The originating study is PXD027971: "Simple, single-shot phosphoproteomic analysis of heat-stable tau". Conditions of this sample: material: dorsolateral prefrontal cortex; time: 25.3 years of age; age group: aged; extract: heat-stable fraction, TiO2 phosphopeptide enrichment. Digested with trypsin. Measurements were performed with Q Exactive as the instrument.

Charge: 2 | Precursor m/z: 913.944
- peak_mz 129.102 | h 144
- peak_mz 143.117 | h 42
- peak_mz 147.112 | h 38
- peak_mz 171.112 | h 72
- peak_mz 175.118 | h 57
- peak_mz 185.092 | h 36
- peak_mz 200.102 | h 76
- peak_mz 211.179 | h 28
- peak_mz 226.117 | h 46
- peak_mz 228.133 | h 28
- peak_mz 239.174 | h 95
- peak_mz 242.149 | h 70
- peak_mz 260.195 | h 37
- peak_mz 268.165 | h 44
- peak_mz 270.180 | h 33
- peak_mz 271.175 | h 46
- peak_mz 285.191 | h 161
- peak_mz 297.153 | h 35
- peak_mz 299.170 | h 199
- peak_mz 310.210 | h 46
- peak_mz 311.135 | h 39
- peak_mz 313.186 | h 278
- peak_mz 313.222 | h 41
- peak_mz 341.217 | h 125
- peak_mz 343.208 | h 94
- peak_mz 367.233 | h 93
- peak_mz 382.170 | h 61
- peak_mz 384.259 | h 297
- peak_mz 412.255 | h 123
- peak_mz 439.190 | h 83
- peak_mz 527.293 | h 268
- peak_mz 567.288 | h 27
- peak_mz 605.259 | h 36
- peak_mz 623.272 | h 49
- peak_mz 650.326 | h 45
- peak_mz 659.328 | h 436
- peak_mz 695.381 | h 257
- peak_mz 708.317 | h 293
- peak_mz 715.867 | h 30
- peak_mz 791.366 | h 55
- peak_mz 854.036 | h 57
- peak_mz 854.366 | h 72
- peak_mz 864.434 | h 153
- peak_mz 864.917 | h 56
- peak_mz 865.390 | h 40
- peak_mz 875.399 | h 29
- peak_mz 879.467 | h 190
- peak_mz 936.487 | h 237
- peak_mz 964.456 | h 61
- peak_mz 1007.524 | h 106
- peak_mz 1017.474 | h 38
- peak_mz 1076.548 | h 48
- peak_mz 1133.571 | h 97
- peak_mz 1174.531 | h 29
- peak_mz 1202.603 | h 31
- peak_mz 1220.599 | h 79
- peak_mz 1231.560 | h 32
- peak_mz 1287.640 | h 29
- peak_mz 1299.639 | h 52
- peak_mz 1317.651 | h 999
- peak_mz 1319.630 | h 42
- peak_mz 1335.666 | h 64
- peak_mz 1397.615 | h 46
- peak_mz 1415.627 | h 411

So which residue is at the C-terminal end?
Arginine [R].

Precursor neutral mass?
First m/z − 1.00728, then × 2: 1825.873 Da.

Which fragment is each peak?
175.118 [y1]; 343.208 [y3]; 527.293 [y5]; 695.381 [y7]; 879.467 [y9]; 936.487 [y10]; 1007.524 [y11]; 1174.531 [y12]; 1415.627 [y15]; 708.317 [y15++]; 171.112 [b2]; 242.149 [b3]; 299.170 [b4]; 412.255 [b5]; 1076.548 [y12-H3PO4]; 1133.571 [y13-H3PO4]; 567.288 [y13-H3PO4++]; 1220.599 [y14-H3PO4]; 1317.651 [y15-H3PO4]; 1397.615 [y15-H2O]; 659.328 [y15-H3PO4++]; 715.867 [y16-H3PO4++]; 1202.603 [b15-H3PO4]; 143.117 [a2]; 271.175 [a4]; 384.259 [a5]; 185.092 [internal-PS]; 200.102 [internal-AAG]; 226.117 [internal-AGP]; 268.165 [internal-GLP]; 313.186 [internal-AAGL]

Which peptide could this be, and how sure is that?
VAAGLPSGS[+79.9663]AGPSPAPSPAR
Probability correct: 99%

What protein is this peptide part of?
Caskin-1 (CASKIN1, F6QHA2, Macaca mulatta), residues 1286 to 1305.

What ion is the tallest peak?
Peak m/z 1317.651 -> y15-H3PO4: the last 15 residues (PSGSAGPSPAPSPAR), charge 1+ after loss of phosphoric acid.